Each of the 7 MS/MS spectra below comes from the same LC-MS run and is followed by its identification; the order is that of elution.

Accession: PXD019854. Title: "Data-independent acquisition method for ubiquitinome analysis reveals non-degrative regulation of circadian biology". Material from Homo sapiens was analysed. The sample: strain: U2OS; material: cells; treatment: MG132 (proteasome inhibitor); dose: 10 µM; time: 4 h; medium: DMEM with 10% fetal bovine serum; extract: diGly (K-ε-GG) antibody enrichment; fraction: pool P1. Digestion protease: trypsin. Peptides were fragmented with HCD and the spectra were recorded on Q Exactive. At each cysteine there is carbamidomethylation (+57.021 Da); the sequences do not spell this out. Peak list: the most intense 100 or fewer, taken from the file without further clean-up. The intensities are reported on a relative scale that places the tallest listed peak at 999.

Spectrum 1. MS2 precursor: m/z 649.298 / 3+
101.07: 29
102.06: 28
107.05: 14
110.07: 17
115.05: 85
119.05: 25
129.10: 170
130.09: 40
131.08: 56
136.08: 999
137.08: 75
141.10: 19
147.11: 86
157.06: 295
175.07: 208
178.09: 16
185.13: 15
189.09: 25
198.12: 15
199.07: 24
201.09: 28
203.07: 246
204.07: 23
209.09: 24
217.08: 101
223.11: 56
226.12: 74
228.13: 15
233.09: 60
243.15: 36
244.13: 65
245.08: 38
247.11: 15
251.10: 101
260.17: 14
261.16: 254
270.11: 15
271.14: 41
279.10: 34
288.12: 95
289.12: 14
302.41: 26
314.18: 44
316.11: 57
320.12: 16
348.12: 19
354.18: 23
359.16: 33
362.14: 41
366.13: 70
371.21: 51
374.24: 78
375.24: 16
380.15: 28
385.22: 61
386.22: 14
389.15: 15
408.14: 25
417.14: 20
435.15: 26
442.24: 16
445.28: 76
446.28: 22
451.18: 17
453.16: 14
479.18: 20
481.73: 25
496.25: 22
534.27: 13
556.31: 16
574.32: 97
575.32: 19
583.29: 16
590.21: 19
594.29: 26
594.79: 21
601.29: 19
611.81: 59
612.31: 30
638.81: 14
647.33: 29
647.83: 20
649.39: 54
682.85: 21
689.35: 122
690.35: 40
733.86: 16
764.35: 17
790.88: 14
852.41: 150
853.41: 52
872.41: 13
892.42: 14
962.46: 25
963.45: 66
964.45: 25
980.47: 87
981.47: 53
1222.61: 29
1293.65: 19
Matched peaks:
147.11	y1
261.16	y2
131.08	y2++
374.24	y3
445.28	y4
574.32	y5
689.35	y6
852.41	y7
980.47	y8
1222.61	y9
611.81	y9++
1293.65	y10
647.33	y10++
682.85	y11++
790.88	y13++
872.41	y14++
203.07	b2
366.13	b3
453.16	b4
129.10	y1-H2O
130.09	y1-NH3
243.15	y2-H2O
244.13	y2-NH3
556.31	y5-H2O
962.46	y8-H2O
963.45	y8-NH3
481.73	y8-H2O++
638.81	y10-NH3++
348.12	b3-H2O
435.15	b4-H2O
175.07	a2
185.13	AL internal
189.09	SE-CO internal
199.07	SE-H2O internal
201.09	EA internal
217.08	SE internal
223.11	YS-CO internal
228.13	LN internal
233.09	YS-H2O internal
245.08	DE internal
251.10	YS internal
270.11	SEA-H2O internal
279.10	DY internal
288.12	SEA internal
314.18	AK[GG] internal
316.11	DEA internal
359.16	SEAA internal
362.14	YSE-H2O internal
371.21	K[GG]Q internal
380.15	YSE internal
385.22	AAK[GG] internal
408.14	YDE internal
442.24	AK[GG]Q internal
451.18	YSEA internal
479.18	YDEA internal
534.27	K[GG]QY internal
101.07	imm. Q
102.06	imm. E
136.08	imm. Y
137.08	imm. Y iso1
204.07	b2 iso1
289.12	SEA internal iso1
375.24	y3 iso1
386.22	AAK[GG] internal iso1
446.28	y4 iso1
575.32	y5 iso1
612.31	y9++ iso1
647.83	y10++ iso1
690.35	y6 iso1
853.41	y7 iso1
964.45	y8-NH3 iso1
981.47	y8 iso1
Ranking:
- SDYSEAAK[GG]QYDEALNK	99%
Bond coverage: 14 of 15; Observed mass: 1944.872 Da

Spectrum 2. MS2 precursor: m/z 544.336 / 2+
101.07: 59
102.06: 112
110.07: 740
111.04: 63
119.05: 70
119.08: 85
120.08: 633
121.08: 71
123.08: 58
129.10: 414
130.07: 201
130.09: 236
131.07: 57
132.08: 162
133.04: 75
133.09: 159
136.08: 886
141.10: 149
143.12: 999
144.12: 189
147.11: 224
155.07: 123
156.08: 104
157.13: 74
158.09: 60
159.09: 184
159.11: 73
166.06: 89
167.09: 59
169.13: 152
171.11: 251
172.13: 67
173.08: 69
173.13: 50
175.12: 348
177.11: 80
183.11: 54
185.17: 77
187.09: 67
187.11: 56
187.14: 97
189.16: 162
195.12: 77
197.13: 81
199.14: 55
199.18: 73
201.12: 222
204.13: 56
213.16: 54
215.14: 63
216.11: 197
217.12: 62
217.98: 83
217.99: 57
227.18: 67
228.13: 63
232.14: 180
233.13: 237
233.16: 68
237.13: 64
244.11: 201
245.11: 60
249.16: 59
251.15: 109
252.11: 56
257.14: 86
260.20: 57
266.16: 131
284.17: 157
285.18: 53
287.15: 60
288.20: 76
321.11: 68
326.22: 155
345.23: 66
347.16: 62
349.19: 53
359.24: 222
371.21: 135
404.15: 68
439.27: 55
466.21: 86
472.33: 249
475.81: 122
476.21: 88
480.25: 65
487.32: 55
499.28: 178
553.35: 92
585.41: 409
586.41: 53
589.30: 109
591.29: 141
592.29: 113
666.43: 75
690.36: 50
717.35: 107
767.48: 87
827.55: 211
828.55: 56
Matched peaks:
175.12	y1
288.20	y2
359.24	y3
472.33	y4
585.41	y5
827.55	y6
158.09	y1-NH3
197.13	b2-CH4SO
439.27	b3-CH4SO
233.13	a2
586.41	y5 iso1
828.55	y6 iso1
Ranking:
- M[Oxidation]LK[GG]LLALR	90%
Bond coverage: 6 of 7; Observed mass: 1086.657 Da

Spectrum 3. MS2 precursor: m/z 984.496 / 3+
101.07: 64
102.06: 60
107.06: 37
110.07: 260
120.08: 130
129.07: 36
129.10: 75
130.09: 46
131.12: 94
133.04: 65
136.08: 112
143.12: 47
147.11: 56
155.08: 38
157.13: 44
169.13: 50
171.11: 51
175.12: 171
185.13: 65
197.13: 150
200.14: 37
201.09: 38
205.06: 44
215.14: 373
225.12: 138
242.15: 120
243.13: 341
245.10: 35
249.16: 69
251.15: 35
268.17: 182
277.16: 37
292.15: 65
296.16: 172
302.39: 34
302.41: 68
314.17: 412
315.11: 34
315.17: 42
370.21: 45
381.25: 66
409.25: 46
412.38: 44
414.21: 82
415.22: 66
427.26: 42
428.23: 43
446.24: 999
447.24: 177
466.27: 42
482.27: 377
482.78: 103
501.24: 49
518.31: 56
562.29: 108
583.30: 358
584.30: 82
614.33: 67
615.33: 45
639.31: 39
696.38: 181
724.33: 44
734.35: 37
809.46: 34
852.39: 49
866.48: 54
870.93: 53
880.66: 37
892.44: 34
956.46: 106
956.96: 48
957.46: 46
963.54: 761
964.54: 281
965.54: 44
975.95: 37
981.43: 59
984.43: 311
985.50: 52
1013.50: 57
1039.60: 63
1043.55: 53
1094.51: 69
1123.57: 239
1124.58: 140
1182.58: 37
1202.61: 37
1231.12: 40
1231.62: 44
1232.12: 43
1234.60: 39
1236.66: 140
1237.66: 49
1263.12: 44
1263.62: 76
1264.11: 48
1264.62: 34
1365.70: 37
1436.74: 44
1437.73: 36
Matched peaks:
175.12	y1
446.24	y4
583.30	y5
292.15	y5++
696.38	y6
809.46	y7
866.48	y8
963.54	y9
482.27	y9++
1123.57	y10
562.29	y10++
1236.66	y11
1365.70	y12
1436.74	y13
956.46	y18++
1234.60	y22++
1263.12	y23++
243.13	b2
314.17	b3
427.26	b4
428.23	y4-H2O
1182.58	y21-NH3++
1202.61	y22-CH4SO++
1231.12	y23-CH4SO++
225.12	b2-H2O
296.16	b3-H2O
409.25	b4-H2O
466.27	b5-H2O
102.06	a1
215.14	a2
143.12	LG-CO internal
155.08	PG internal
157.13	LA-CO internal
171.11	LG internal
185.13	LA internal
201.09	AE internal
205.06	GM[Oxidation] internal
242.15	ALG internal
251.15	LH internal
268.17	PGL internal
315.11	CPG internal
381.25	PGLL internal
501.24	GSNK[GG] internal
518.31	PGLLH internal
110.07	imm. H
133.04	imm. C(cam)
315.17	b3 iso1
447.24	y4 iso1
482.78	y9++ iso1
584.30	y5 iso1
956.96	y18++ iso1
957.46	y18++ iso2
964.54	y9 iso1
965.54	y9 iso2
1124.58	y10 iso1
1231.62	y23-CH4SO++ iso1
1232.12	y23-CH4SO++ iso2
1237.66	y11 iso1
1263.62	y23++ iso1
1264.11	y23++ iso2
1264.62	y23++ iso3
Ranking:
- ELALGSNK[GG]LGDVGM[Oxidation]AELCPGLLHPSSR	99%
Bond coverage: 16 of 26; Observed mass: 2950.466 Da

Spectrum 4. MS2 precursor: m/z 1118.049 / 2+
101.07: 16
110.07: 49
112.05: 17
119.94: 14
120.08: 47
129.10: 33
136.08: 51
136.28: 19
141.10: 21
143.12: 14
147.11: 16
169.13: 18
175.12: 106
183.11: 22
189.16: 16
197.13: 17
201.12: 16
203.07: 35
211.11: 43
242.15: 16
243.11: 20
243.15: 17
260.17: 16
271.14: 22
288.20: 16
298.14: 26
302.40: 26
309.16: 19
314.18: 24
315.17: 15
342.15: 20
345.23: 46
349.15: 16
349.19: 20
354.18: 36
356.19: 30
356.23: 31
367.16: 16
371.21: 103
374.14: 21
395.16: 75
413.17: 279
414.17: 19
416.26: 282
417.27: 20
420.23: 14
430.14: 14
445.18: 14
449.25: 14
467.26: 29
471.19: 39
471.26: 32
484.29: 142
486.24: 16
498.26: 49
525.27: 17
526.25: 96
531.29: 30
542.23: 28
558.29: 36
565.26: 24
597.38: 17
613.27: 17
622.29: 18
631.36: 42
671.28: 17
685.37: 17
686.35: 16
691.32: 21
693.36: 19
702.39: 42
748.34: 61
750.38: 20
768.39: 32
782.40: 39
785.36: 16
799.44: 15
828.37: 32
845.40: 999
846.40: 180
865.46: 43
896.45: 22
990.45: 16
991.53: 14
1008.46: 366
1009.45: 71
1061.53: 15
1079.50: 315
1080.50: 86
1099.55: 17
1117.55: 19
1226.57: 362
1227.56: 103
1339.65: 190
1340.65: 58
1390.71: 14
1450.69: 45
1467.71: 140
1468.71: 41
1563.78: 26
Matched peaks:
175.12	y1
288.20	y2
345.23	y3
416.26	y4
531.29	y5
691.32	y6
748.34	y7
845.40	y8
1008.46	y9
1079.50	y10
1226.57	y11
1339.65	y12
1467.71	y13
211.11	b2
298.14	b3
413.17	b4
526.25	b5
768.39	b6
896.45	b7
1390.71	b11
828.37	y8-NH3
990.45	y9-H2O
1450.69	y13-NH3
395.16	b4-H2O
750.38	b6-H2O
991.53	b8-H2O
183.11	a2
498.26	a5
203.07	SD internal
242.15	QL internal
356.23	LK[GG] internal
371.21	K[GG]Q internal
430.14	PGCD internal
471.26	DLK[GG] internal
484.29	LK[GG]Q internal
558.29	SDLK[GG] internal
597.38	LK[GG]QL internal
631.36	K[GG]QLF internal
101.07	imm. Q
120.08	imm. F
136.08	imm. Y
414.17	b4 iso1
417.27	y4 iso1
846.40	y8 iso1
1080.50	y10 iso1
1227.56	y11 iso1
1340.65	y12 iso1
1468.71	y13 iso1
Ranking:
- [Gln->pyro-Glu]-QVSDLK[GG]QLFAYPGCDAGIR	99%
Bond coverage: 17 of 18; Observed mass: 2234.083 Da

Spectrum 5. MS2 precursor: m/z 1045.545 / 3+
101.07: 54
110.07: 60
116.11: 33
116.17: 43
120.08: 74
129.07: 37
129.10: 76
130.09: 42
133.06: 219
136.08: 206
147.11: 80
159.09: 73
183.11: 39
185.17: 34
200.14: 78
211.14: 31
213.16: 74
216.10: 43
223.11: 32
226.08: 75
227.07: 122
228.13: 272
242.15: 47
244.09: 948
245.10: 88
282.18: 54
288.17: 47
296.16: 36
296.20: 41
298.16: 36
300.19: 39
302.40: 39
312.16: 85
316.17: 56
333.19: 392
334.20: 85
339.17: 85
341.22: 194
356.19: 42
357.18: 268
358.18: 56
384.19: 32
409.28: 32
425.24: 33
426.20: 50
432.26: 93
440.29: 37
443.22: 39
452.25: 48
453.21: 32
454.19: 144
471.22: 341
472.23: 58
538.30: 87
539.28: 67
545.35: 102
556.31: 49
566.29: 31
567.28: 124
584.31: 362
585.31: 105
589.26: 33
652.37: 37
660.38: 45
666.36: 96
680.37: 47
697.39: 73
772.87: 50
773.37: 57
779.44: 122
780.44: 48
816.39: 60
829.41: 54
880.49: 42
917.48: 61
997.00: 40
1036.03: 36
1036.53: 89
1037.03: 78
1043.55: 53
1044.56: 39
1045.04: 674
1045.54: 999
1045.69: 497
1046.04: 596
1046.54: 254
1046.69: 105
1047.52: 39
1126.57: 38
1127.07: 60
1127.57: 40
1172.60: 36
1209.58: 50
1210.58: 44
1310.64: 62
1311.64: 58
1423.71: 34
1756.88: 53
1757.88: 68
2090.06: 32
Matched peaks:
147.11	y1
333.19	y2
432.26	y3
545.35	y4
660.38	y5
917.48	y7
1209.58	y9
1310.64	y10
1423.71	y11
1126.57	y17++
244.09	b2
357.18	b3
471.22	b4
584.31	b5
697.39	b6
129.10	y1-H2O
130.09	y1-NH3
316.17	y2-NH3
226.08	b2-H2O
227.07	b2-NH3
339.17	b3-H2O
453.21	b4-H2O
454.19	b4-NH3
566.29	b5-H2O
567.28	b5-NH3
680.37	b6-NH3
216.10	a2
443.22	a4
556.31	a5
1045.54	prec+++
185.17	IV-CO internal
200.14	LN-CO internal
213.16	IV internal
228.13	LN internal
242.15	QL internal
282.18	IVS-H2O internal
296.16	PPT internal
300.19	IVS internal
341.22	LNI internal
356.19	QLN internal
440.29	NIIV internal
538.30	PPTK[GG] internal
666.36	PPTK[GG]Q internal
779.44	PPTK[GG]QL internal
101.07	imm. Q
136.08	imm. Y
159.09	imm. W
245.10	b2 iso1
334.20	y2 iso1
358.18	b3 iso1
472.23	b4 iso1
585.31	b5 iso1
780.44	PPTK[GG]QL internal iso1
1127.07	y17++ iso1
1127.57	y17++ iso2
1210.58	y9 iso1
1311.64	y10 iso1
Ranking:
- DQLNIIVSYPPTK[GG]QLTYEEQDLVWK	99%
Bond coverage: 15 of 24; Observed mass: 3133.613 Da

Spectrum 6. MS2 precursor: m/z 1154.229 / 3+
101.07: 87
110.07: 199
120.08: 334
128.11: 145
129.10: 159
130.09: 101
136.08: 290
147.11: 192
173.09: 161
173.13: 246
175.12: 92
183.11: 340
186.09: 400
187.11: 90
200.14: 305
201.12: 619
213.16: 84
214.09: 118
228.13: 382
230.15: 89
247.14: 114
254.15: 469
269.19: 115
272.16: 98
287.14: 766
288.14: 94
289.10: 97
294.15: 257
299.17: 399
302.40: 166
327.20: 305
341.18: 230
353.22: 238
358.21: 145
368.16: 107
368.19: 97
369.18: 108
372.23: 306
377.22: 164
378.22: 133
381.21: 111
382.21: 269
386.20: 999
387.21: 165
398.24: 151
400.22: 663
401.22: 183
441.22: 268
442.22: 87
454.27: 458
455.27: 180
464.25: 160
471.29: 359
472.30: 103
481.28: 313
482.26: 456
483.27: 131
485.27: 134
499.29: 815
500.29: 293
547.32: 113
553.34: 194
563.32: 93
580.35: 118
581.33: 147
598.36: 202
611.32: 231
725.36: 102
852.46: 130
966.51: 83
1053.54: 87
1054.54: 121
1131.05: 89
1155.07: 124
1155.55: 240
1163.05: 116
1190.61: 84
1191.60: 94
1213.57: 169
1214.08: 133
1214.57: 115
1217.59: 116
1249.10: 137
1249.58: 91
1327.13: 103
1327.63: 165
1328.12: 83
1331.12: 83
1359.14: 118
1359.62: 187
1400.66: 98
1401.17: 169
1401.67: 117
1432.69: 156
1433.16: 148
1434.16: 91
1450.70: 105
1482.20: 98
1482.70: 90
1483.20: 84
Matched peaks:
147.11	y1
294.15	y2
441.22	y3
611.32	y5
725.36	y6
966.51	y9
1053.54	y10
1190.61	y11
201.12	b2
272.16	b3
386.20	b4
499.29	b5
598.36	b6
129.10	y1-H2O
130.09	y1-NH3
230.15	y2-CH4SO
377.22	y3-CH4SO
547.32	y5-CH4SO
183.11	b2-H2O
254.15	b3-H2O
368.19	b4-H2O
369.18	b4-NH3
481.28	b5-H2O
482.26	b5-NH3
580.35	b6-H2O
581.33	b6-NH3
173.13	a2
358.21	a4
471.29	a5
173.09	TA internal
186.09	AN internal
200.14	NI-CO internal
213.16	IV internal
228.13	NI internal
247.14	VF internal
287.14	TAN internal
289.10	CQ internal
299.17	ANI internal
327.20	NIV internal
368.16	FGY internal
398.24	ANIV internal
400.22	TANI internal
101.07	imm. Q
110.07	imm. H
120.08	imm. F
136.08	imm. Y
288.14	TAN internal iso1
387.21	b4 iso1
401.22	TANI internal iso1
442.22	y3 iso1
472.30	a5 iso1
483.27	b5-NH3 iso1
500.29	b5 iso1
Ranking:
- VTANIVFGYATCQGAEAFEIQHSGLANGIFM[Oxidation]K	90%
Bond coverage: 13 of 31; Observed mass: 3459.665 Da

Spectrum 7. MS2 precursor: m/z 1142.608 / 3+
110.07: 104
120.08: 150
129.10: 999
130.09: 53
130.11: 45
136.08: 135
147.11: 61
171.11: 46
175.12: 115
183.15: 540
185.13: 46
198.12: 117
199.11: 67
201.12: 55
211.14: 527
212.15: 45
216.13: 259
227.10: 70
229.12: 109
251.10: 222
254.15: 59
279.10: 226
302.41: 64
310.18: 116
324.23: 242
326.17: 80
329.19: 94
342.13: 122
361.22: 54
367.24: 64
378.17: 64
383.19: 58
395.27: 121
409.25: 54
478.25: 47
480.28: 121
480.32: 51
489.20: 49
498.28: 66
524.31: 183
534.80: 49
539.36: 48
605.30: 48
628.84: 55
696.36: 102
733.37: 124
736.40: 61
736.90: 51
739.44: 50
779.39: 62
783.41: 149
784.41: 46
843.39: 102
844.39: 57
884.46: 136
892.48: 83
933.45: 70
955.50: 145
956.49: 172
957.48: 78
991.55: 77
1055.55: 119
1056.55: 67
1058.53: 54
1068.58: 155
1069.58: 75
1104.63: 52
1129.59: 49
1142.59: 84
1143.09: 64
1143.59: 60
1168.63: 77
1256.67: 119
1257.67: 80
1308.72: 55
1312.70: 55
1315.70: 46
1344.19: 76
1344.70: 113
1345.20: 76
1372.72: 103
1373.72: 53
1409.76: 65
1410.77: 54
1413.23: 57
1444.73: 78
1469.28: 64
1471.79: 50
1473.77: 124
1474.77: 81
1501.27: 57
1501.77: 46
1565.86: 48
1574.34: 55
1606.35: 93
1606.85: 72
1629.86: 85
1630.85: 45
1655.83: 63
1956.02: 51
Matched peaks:
147.11	y1
310.18	y2
480.28	y4
696.36	y6
843.39	y7
956.49	y8
1055.55	y9
1168.63	y10
1315.70	y11
1372.72	y12
1473.77	y13
1629.86	y15
1344.19	y25++
216.13	b2
539.36	b5
739.44	b7
1471.79	b14
736.40	b14++
1129.59	b22++
129.10	y1-H2O
130.09	y1-NH3
779.39	y7-CH4SO
892.48	y8-CH4SO
991.55	y9-CH4SO
1104.63	y10-CH4SO
1308.72	y12-CH4SO
1409.76	y13-CH4SO
1565.86	y15-CH4SO
198.12	b2-H2O
199.11	b2-NH3
409.25	b4-NH3
361.22	b7-H2O++
324.23	PII internal
326.17	PLD internal
383.19	PLDG internal
395.27	PIIA internal
524.31	PIIAE internal
605.30	PEIHGA internal
110.07	imm. H
120.08	imm. F
136.08	imm. Y
130.11	y1-H2O iso1
736.90	b14++ iso1
844.39	y7 iso1
957.48	y8 iso1
1056.55	y9 iso1
1373.72	y12 iso1
1410.77	y13-CH4SO iso1
1474.77	y13 iso1
1630.85	y15 iso1
Ranking:
- SKPIIAEPEIHGAQPLDGVTGFLVLM[Oxidation]SEGLYK	99%
Bond coverage: 16 of 31; Observed mass: 3424.802 Da